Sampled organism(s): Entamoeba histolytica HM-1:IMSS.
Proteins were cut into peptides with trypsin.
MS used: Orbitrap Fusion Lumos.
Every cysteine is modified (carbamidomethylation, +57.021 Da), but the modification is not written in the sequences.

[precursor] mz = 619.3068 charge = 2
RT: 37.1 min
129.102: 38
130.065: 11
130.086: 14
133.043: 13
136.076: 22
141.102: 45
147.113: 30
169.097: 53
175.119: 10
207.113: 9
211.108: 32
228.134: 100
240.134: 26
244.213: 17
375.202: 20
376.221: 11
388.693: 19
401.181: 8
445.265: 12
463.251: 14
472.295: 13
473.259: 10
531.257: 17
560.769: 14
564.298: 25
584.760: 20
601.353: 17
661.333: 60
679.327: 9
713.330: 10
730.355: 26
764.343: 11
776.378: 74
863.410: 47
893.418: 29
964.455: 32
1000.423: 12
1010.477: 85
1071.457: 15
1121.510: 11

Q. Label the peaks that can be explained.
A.
147.113 y_1 +K
376.221 y_4 +TGA
463.251 y_5 +S
564.298 y_6 +T
679.327 y_7 +D
776.378 y_8 +P
388.693 y_8^2+
863.410 y_9 +S
1010.477 y_10 +F
228.134 b_2 +VQ
375.202 b_3 +F
129.102 y_1-18
130.086 y_1-17
1121.510 y_11-17
560.769 y_11-18^2+
211.108 b_2-17

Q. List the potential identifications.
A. VQFSPDTSTGAK [0.99]